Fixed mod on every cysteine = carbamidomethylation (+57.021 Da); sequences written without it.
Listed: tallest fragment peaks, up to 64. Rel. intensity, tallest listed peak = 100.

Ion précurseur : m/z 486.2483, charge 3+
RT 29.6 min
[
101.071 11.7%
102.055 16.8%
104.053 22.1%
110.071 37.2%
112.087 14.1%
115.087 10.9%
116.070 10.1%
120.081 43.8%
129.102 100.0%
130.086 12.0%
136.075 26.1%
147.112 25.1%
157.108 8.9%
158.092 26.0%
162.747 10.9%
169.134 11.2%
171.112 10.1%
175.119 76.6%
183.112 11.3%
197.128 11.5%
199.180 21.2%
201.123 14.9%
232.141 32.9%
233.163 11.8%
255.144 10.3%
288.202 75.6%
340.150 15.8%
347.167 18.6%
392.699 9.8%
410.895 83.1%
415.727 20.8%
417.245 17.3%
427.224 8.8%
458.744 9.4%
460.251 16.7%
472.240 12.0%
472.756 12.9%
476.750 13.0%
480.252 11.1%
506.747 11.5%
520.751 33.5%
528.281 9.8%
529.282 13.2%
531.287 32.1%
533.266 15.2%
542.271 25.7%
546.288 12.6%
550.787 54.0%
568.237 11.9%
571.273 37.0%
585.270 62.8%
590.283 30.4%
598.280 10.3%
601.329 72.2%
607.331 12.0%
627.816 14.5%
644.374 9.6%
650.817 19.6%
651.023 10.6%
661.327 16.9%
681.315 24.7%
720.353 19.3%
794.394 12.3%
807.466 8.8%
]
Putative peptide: [Gln->pyro-Glu]-QDLMRRQEELR (near certain, 99%)
Mods: cyclisation to pyroglutamate on the N-terminus; Molecular formula: C59H101N21O20S; Error: -1.5 ppm; Bond coverage: 7 of 10; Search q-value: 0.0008; Order taken from the database: Q1-D2, M4-R5, R6-Q7
What each peak is:
mz,ion
410.895,y9+++
175.119,y1
288.202,y2
585.270,b9++
550.787,y8-NH3++
520.751,b8++
158.092,y1-NH3
104.053,imm M
415.727,y6++
417.245,y3
102.055,imm E
340.150,b3
112.087,imm R-NH3
546.288,y4
607.331,y9-NH3++
101.071,imm Q
528.281,y4-H2O
157.108,y1-H2O

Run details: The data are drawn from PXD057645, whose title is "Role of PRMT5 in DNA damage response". Sample origin: Homo sapiens. Digestion protease: trypsin. Mass spectrometer Orbitrap Exploris 240, fragmentation HCD.